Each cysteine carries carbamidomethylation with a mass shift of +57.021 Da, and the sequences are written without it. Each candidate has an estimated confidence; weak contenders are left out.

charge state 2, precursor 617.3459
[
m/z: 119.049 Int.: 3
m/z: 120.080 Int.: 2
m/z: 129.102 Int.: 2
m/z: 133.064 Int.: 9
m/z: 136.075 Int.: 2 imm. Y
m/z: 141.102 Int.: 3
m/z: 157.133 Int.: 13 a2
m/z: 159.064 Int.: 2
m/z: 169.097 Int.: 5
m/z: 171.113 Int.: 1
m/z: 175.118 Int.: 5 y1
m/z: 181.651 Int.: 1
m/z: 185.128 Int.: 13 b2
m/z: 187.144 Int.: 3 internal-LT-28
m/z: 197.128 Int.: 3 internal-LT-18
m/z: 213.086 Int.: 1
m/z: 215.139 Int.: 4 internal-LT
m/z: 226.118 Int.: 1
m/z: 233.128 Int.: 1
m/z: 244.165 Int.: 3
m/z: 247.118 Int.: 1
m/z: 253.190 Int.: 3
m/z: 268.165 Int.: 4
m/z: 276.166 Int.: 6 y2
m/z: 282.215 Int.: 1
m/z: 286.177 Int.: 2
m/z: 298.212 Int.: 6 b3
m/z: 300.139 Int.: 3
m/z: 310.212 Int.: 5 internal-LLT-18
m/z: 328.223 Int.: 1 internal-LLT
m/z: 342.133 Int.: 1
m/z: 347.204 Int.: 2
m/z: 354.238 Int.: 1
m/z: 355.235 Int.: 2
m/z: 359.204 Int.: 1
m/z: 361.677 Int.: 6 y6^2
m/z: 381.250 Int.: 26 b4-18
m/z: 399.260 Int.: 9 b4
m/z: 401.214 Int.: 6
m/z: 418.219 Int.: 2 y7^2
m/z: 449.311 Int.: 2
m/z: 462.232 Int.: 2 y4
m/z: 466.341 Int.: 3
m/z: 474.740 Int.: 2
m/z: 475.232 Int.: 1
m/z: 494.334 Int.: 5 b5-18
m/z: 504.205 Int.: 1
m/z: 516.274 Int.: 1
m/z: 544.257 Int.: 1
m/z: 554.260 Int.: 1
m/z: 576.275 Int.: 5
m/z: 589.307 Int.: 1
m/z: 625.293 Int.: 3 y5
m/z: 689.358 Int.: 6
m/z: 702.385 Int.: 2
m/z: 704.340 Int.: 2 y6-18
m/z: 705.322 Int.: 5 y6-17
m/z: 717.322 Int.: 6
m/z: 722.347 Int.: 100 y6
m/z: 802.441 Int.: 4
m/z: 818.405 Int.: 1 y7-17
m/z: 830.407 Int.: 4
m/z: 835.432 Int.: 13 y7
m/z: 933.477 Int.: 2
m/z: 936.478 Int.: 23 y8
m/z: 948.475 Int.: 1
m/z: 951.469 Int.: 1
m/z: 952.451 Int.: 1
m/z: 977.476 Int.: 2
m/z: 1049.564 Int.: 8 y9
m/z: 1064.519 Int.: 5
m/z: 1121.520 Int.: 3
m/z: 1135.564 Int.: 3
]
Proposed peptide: ALLTIPYGETR - 99%
Mods: none; Chemical formula: C56H92N14O17; Error: +0.6 ppm; Matched intensity: 69%; Cleavages seen: 8 of 10; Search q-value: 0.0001; Species: Mycobacterium tuberculosis; Precursor neutral mass: 1232.677 Da

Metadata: This one is from Mycobacterium tuberculosis H37Rv. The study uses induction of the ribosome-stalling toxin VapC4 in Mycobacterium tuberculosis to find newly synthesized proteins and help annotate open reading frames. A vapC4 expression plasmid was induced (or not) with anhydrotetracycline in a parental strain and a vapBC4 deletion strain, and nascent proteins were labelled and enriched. Peptides were generated by digestion with trypsin. The spectra were recorded on Orbitrap Eclipse.